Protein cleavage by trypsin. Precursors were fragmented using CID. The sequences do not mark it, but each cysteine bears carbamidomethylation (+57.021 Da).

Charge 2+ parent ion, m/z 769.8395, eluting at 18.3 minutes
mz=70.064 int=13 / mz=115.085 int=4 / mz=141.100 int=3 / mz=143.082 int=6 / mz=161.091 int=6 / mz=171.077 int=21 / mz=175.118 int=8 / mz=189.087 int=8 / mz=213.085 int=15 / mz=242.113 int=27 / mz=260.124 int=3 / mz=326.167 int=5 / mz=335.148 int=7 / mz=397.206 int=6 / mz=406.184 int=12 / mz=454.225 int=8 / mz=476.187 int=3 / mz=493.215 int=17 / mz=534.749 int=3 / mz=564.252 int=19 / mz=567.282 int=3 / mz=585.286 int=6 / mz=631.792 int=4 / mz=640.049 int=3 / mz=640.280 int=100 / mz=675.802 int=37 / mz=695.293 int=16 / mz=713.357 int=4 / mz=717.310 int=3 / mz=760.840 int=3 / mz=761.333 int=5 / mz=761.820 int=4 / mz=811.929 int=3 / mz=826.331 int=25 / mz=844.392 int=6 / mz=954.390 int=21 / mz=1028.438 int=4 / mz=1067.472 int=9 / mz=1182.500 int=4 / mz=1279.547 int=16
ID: STAPDLQMMASACR
Estimated probability: 0.99
Mods: only the fixed ones | Molecular formula: C60H103N19O22S3 | Monoisotopic mass: 1537.6687 Da | Share of listed intensity explained: 92% | Bond coverage: 12 of 13 | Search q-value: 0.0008 | Order not shown by the fragments: S1-T2
Annotation: y11^2 = 640.280 | y12^2 = 675.802 | b3-H2O = 242.113 | y7 = 826.331 | y8 = 954.390 | b2-H2O = 171.077 | y5 = 564.252 | y4 = 493.215 | y6 = 695.293 | y11 = 1279.547 | int. PD = 213.085 | imm P = 70.064 | y3 = 406.184 | y9 = 1067.472 | y1 = 175.118 | int. PDLQ = 454.225 | b2 = 189.087 | y2 = 335.148 | a2 = 161.091 | int. APDL = 397.206 | b8 = 844.392 | b6 = 585.286 | int. PDL = 326.167 | precursor-NH3^2 = 761.333 | b10-H2O = 1028.438 | y10 = 1182.500 | precursor-H2O^2 = 760.840 | b3 = 260.124 | y13-H2O^2 = 717.310 | y4-NH3 = 476.187